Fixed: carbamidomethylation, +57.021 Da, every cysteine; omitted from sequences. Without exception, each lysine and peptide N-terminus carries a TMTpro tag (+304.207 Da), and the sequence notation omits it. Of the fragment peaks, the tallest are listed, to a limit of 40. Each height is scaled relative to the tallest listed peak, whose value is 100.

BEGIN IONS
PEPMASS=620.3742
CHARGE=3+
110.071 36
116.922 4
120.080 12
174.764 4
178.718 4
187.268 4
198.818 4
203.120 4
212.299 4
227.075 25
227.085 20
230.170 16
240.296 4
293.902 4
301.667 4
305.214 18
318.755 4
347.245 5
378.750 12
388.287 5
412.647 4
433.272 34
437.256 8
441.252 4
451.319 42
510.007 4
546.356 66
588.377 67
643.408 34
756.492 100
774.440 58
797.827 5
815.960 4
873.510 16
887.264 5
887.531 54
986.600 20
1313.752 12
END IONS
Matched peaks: 451.319 y_1 +K, 588.377 y_2 +H, 774.440 y_4 +GE, 873.510 y_5 +V, 437.256 y_5(2+), 1313.752 y_9, 433.272 b_1 +Q, 546.356 b_2 +L, 643.408 b_3 +P, 756.492 b_4 +L, 887.531 b_5 +M, 986.600 b_6 +V, 441.252 internal PLMV, 110.071 imm. H, 305.214 cleaved tag
Peptide: QLPLMVVGEHK (confidence 99%)
Mods: only the fixed ones
Chemical formula: C72[13C]14H145N17[15N]4O21S
Calculated mass: 1858.0996 Da
Mass error: +0.6 ppm
Bonds covered: 9 of 10
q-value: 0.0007
Species: Rattus norvegicus
Precursor neutral mass: 1858.101 Da
Residues whose order the peaks leave open: G8-E9

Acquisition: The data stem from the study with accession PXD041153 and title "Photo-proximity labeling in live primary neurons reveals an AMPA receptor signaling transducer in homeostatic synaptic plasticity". The sample was obtained from Rattus norvegicus. Photo-proximity labeling with antibody-conjugated flavin photocatalysts was used in live primary rat neurons to biotinylate and recover proteins near the GluA1 subunit of AMPA receptors. Enriched proteins were quantified by TMT multiplexed proteomics to find interactors, leading to a calcium sensor involved in homeostatic plasticity. Recorded for this sample: material: primary neurons. Proteins were subjected to digestion with trypsin. Acquired on Orbitrap Exploris 480. These are deconvoluted peaks, so an ion of higher charge, the precursor included, can appear at its 1+ m/z.